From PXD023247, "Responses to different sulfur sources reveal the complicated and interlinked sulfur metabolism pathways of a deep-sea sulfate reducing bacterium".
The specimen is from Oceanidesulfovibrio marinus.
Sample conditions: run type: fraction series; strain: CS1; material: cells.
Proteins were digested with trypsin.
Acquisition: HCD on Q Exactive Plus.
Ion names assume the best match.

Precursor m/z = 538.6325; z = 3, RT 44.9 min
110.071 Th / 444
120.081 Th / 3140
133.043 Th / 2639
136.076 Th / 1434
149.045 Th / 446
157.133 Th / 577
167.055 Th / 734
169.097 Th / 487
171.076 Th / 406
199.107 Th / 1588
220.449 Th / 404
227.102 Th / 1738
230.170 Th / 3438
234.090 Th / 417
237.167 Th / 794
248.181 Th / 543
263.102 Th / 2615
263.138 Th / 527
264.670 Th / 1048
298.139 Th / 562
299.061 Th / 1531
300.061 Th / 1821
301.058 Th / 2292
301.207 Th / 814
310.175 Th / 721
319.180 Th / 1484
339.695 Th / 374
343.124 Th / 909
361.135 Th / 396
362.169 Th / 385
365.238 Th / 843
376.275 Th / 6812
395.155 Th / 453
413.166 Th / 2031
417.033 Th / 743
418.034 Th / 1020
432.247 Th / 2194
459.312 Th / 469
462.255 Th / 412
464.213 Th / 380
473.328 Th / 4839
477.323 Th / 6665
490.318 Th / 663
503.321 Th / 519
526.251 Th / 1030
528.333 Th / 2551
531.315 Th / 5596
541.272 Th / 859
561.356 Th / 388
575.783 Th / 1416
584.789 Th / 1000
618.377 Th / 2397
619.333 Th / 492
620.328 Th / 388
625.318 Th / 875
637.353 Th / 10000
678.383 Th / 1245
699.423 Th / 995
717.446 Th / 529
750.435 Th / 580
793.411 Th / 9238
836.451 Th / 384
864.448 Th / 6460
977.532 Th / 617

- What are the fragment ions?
  376.28 y1, 477.32 y2, 637.35 y3, 319.18 y3²⁺, 750.44 y4, 301.21 b1, 432.25 b2, 531.32 b3, 678.38 b4, 793.41 b5, 864.45 b6, 977.53 b7, 459.31 y2-H2O, 620.33 y3-NH3, 310.18 y3-H2O²⁺, 503.32 a3, 836.45 a6, 263.10 FD internal, 362.17 VFD internal, 120.08 Imm-F, 133.04 Imm-C(cam), 230.17 cleaved tag

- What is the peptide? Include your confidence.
  1. [TMT6plex]-AMVFDAIC[Carbamidomethyl]TK[TMT6plex]	99%

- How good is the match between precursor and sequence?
  Error +2.1 ppm vs. calculated m/z 538.6314.

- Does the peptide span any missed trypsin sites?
  None were missed.